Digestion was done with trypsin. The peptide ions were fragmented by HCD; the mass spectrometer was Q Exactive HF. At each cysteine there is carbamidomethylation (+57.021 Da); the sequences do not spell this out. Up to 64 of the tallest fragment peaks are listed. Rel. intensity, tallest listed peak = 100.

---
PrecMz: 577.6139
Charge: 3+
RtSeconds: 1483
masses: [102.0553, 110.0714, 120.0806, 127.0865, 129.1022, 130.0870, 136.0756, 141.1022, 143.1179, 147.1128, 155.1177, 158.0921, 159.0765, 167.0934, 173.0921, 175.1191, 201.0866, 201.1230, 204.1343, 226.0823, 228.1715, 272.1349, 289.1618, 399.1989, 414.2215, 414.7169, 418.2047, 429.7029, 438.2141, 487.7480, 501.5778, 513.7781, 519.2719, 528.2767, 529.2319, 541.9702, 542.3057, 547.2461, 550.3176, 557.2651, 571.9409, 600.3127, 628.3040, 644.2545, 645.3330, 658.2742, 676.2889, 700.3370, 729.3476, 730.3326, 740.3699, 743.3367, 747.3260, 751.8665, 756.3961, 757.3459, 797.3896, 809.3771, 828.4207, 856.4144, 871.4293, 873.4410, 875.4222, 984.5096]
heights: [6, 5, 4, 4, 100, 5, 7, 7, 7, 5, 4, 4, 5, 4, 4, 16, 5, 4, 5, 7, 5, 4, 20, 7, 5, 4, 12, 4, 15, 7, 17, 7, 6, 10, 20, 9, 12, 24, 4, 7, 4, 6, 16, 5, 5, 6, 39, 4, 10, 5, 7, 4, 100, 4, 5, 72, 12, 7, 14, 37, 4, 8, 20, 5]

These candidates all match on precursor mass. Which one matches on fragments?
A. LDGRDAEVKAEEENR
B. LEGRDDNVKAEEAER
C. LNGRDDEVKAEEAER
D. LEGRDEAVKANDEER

Candidate A: LDGRDAEVKAEEENR.

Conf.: 99%
Assigned peaks:
747.3260,y6
757.3459,b7
676.2889,y5
856.4144,b8
547.2461,y4
289.1618,y2
875.4222,y7
529.2319,y4-H2O
501.5778,y13(3+)
628.3040,b6
175.1191,y1
438.2141,y7(2+)
828.4207,a8
418.2047,y3
729.3476,a7
528.2767,b10(2+)
487.7480,y8(2+)
557.2651,b5
809.3771,y14(2+)
658.2742,y5-H2O
600.3127,a6
519.2719,b10-H2O(2+)
102.0553,E immonium
984.5096,b9
228.1715,internal VK
201.0866,internal AE
571.9409,prec-NH3(3+)
751.8665,y13(2+)
173.0921,internal AE-CO
272.1349,y2-NH3
429.7029,y7-NH3(2+)
201.1230,a2
158.0921,y1-NH3